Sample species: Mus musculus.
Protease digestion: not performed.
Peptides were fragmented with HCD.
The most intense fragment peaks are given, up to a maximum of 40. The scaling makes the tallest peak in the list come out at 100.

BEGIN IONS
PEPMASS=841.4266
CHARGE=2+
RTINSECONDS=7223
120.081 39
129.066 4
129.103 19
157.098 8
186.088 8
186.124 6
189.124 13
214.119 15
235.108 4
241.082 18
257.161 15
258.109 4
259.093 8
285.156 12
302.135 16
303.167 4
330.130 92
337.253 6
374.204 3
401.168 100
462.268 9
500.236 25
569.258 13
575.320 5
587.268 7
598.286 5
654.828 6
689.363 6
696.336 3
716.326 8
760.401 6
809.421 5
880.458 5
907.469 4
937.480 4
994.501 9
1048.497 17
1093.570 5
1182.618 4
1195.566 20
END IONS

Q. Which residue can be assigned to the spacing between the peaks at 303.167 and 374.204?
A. The gap is 71.037, which matches alanine (A), residue mass 71.037.

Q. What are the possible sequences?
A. [Acetyl]-TDAAVSFAKDFLAGGVA - secure

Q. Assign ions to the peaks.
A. {"401.168": "b4+", "330.130": "b3+", "120.081": "F immonium", "500.236": "b5+", "1195.566": "b11+", "129.103": "int. GV-CO", "241.082": "b2-H2O+", "1048.497": "b10+", "302.135": "a3+", "214.119": "int. GGV", "569.258": "b6-H2O+", "189.124": "y2+", "285.156": "y4-H2O+", "186.088": "int. AGG", "157.098": "int. GV", "259.093": "b2+", "716.326": "b7-H2O+", "587.268": "b6+", "654.828": "b12++", "598.286": "b11++", "303.167": "y4+", "1182.618": "y12+", "129.066": "int. AG", "258.109": "int. DAA", "235.108": "int. SF", "374.204": "y5+"}

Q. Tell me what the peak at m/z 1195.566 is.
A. Identity of m/z 1195.566: b11+ - the first 11 residues (TDAAVSFAKDF), charge 1+.

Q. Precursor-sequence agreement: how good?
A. We calculate m/z 841.4252, so the error is +1.6 ppm.

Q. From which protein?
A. ADP/ATP translocase 2 (Slc25a5, P51881), residues 2 to 18.

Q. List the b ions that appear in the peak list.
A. b2, b3, b4, b5, b6, b10, b11 and b12.